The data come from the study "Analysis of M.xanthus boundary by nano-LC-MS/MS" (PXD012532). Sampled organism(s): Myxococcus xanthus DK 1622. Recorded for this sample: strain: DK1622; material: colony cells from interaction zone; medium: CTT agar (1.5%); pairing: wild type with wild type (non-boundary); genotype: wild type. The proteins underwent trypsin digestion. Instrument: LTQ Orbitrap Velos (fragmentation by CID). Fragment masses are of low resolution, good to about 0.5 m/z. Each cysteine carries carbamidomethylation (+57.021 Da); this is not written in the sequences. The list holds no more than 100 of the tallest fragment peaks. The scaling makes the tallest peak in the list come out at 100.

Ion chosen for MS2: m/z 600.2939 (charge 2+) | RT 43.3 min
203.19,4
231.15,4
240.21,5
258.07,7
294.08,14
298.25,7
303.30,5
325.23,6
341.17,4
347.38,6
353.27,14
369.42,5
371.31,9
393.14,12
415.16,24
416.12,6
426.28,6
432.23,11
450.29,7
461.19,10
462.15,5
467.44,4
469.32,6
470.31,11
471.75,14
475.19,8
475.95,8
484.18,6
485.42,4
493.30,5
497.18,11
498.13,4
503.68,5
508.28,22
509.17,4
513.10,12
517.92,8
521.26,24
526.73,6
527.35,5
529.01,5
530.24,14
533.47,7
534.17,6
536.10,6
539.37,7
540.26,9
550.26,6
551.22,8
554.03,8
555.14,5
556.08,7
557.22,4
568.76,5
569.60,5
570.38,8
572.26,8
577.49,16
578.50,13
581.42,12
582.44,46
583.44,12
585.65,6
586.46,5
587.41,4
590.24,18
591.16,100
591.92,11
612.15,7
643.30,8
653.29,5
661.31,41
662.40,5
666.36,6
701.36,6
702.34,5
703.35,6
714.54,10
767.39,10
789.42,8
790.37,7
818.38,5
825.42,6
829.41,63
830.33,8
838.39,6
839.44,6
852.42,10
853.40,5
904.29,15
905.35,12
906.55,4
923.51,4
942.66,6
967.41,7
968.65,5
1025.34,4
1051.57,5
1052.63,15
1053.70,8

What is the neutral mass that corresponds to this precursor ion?
1198.573 Da, where the mass equals 2 times (m/z − 1.00728).

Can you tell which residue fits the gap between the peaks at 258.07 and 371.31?
Gap of 113.24 observed, consistent with residue mass 113.08 for leucine or isoleucine (L/I).

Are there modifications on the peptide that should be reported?
No, none.

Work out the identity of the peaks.
303.30 = y3, 661.31 = y6, 829.41 = y8, 415.16 = y8^2+, 471.75 = y9^2+, 258.07 = b2, 371.31 = b3, 539.37 = b5, 1025.34 = b10, 643.30 = y6-18, 1052.63 = y10-18, 240.21 = b2-18, 353.27 = b3-18, 450.29 = b4-18, 521.26 = b5-18, 591.16 = precursor-18^2+, 662.40 = y6 iso1, 830.33 = y8 iso1, 1053.70 = y10-18 iso1

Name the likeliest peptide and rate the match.
EQLPAPCTGAR
Confidence in the match: 98%

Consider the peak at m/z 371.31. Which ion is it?
What appears at m/z 371.31 is b3, namely the first 3 residues (EQL), charge 1+.